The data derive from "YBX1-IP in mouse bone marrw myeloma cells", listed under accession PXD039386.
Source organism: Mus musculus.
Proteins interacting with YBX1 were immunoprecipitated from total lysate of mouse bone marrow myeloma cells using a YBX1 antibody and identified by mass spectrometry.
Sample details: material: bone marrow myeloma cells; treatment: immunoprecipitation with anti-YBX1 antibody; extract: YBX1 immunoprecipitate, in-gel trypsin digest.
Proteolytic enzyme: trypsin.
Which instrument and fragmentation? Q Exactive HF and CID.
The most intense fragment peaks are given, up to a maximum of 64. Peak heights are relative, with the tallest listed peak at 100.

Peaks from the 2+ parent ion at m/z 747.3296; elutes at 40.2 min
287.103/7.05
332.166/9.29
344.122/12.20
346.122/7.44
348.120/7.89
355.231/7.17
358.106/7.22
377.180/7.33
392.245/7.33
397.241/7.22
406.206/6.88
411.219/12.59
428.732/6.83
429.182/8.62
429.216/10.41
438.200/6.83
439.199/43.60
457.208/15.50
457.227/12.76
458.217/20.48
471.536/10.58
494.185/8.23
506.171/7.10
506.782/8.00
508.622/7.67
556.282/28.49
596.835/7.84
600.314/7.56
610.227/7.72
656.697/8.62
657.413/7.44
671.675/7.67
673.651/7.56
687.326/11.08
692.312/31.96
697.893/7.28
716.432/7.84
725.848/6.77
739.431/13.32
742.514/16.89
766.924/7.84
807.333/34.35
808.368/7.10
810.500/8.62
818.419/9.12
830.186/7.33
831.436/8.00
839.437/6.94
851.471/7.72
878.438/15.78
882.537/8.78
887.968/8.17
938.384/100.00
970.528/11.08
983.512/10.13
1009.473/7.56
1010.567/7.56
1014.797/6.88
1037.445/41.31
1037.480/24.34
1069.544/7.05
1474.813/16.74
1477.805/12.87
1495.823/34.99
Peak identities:
938.38	y8
439.20	b4-18
1037.45	y9
807.33	y7
692.31	y6
556.28	b5
457.21	b4
344.12	b3
687.33	b6
429.22	a4
346.12	int(DET)
Plausible peptides:
#1 C[Pyro-carbamidomethyl]LSLVMDDETEAK [0.40]